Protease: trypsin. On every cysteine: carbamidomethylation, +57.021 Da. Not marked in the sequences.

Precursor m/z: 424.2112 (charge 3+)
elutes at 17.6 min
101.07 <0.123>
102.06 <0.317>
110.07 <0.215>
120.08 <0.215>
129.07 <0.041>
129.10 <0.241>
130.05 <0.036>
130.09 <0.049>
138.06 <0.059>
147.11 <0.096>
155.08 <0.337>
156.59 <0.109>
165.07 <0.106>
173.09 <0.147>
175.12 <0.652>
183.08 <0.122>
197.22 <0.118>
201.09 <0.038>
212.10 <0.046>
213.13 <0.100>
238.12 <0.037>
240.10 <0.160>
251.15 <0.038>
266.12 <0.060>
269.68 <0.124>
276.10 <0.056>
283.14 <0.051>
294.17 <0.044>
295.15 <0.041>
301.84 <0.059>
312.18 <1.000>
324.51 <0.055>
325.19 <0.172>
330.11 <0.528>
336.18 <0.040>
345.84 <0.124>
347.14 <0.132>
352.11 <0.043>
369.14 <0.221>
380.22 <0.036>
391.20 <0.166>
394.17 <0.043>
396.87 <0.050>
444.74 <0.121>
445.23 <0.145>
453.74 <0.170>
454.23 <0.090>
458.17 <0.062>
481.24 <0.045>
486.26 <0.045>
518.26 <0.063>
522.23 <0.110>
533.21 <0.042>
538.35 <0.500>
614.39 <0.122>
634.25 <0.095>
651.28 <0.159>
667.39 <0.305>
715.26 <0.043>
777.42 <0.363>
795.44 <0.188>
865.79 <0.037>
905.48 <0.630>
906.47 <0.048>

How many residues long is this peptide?
It contains 10 residues.

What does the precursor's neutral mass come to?
Computed: 1269.612 Da. Method: (m/z − 1.00728) × 3.

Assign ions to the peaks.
{"175.12": "y1 +R", "312.18": "y2 +H", "156.59": "y2 2+", "213.13": "y3 2+ +L", "538.35": "y4 +I", "269.68": "y4 2+", "667.39": "y5 +E", "795.44": "y6 +Q", "201.09": "b2 +EA", "294.17": "y2-H2O", "295.15": "y2-NH3", "325.19": "y5-H2O 2+", "453.74": "y7-NH3 2+", "183.08": "b2-H2O", "330.11": "b3-H2O", "458.17": "b4-H2O", "102.06": "a1", "173.09": "a2", "251.15": "internal LH", "276.10": "internal M[+15.9949]Q", "347.14": "internal AM[+15.9949]Q", "533.21": "internal M[+15.9949]QQE", "101.07": "imm(Q)", "110.07": "imm(H)"}

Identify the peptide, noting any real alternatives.
EAM[+15.9949]QQEILHR
ID confidence: almost certain, 99%

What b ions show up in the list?
b2.